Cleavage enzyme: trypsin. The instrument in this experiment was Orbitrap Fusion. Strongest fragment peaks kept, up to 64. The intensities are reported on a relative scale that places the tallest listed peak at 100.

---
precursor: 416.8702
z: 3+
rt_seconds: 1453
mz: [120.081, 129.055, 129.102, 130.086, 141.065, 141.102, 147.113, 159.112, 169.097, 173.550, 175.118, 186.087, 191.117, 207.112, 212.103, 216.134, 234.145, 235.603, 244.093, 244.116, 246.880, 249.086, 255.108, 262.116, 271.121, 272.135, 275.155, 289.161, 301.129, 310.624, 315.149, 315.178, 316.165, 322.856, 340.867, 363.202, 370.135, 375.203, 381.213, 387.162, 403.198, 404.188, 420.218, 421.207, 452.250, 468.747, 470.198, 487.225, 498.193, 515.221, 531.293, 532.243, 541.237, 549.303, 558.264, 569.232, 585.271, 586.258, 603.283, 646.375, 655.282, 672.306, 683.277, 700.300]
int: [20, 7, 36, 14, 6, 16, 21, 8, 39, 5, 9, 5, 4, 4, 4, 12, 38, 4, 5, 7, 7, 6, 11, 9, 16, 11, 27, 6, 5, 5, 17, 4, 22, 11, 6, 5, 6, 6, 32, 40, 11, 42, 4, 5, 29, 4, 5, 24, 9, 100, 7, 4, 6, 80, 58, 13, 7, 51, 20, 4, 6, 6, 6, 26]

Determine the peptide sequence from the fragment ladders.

A precursor at m/z 416.8702 with charge 3+ means a neutral mass of 1247.589 Da.

Start at 19.018 (water plus a proton) and follow the y series from the C-terminus:
y1 147.113: +128.095 = K
y2 234.145: +87.032 = S
y3 381.213: +147.068 = F
y4 452.250: +71.037 = A
y5 549.303: +97.053 = P
Delta (MH+ - last y): 699.29 = a stretch that the mass alone does not identify

In the b series, reading runs from the N-terminus and begins at a proton (1.007):
b2 272.135: +271.128 = a gap, perhaps D + R
b3 387.162: +115.027 = D
b4 515.221: +128.059 = Q
b5 586.258: +71.037 = A
b6 700.300: +114.042 = N

Partial sequence: <gap 271.128>DQANPAFSK.

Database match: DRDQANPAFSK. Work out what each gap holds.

271.128: DR, 271.128 by calculation
Whole peptide: calculated 1247.589 Da, measured 1247.589.

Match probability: 99%
Fragment ions: imm. F (120.081), y1-H2O (129.102), y1-NH3 (130.086), int. PA-CO (141.102), y1 (147.113), int. PA (169.097), int. AN (186.087), int. NP (212.103), y2-H2O (216.134), y2 (234.145), int. DQ (244.093), b2-NH3 (255.108), b2 (272.135), y5++ (275.155), int. PAF (316.165), y3-H2O (363.202), b3-NH3 (370.135), y3 (381.213), b3 (387.162), int. PAFS (403.198), y4 (452.250), a4 (487.225), b4-NH3 (498.193), b4 (515.221), y5-H2O (531.293), y5 (549.303), a5 (558.264), b5-NH3 (569.232), b5 (586.258), a6 (672.306), b6-NH3 (683.277), b6 (700.300)